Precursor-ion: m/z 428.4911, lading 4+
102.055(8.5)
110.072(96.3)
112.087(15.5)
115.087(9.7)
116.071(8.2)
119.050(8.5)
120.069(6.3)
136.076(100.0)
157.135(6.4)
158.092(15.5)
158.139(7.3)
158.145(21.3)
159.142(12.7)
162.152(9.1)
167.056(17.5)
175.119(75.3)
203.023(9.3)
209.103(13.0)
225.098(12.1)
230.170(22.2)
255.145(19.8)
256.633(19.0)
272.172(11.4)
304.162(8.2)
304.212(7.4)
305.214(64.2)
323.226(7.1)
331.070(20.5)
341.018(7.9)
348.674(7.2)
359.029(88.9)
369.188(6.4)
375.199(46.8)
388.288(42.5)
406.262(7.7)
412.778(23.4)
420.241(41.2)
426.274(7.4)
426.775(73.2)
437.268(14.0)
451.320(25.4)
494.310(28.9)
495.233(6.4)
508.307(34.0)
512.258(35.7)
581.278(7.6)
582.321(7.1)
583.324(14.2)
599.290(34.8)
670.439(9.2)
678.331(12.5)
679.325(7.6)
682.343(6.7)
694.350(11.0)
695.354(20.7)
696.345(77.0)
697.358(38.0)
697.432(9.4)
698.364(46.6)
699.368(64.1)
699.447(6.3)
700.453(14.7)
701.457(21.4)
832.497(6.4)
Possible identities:
  [TMTpro]-DK[TMTpro]YPSHAER (confidence 99%)
Formula: C63[13C]14H121N17[15N]4O22
Theoretical neutral mass: 1709.9346 Da
Precursor error: +0.4 ppm
Intensity explained: 52%
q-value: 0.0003
Order not shown by the fragments: none
Marked peaks: Imm-E (102.055); Imm-H (110.072); Imm-R-NH3 (112.087); Imm-Y (136.076); y1-NH3 (158.092); y1 (175.119); int HA (209.103); int SH (225.098); y4^2 (256.633); y2 (304.162); intact tag (305.214); y6^2 (348.674); y3 (375.199); b1 (420.241); b2^2 (426.775); y4-NH3 (495.233); b3^2 (508.307); y4 (512.258); y5-H2O (581.278); y5 (599.290); y6-H2O (678.331); y6 (696.345)

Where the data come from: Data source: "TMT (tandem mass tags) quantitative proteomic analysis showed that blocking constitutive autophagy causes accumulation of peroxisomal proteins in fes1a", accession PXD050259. The sample material stems from Arabidopsis thaliana. Sample conditions: material: seedlings; medium: MS solid medium. Cleaved with trypsin. Acquisition: HCD on Q Exactive HF.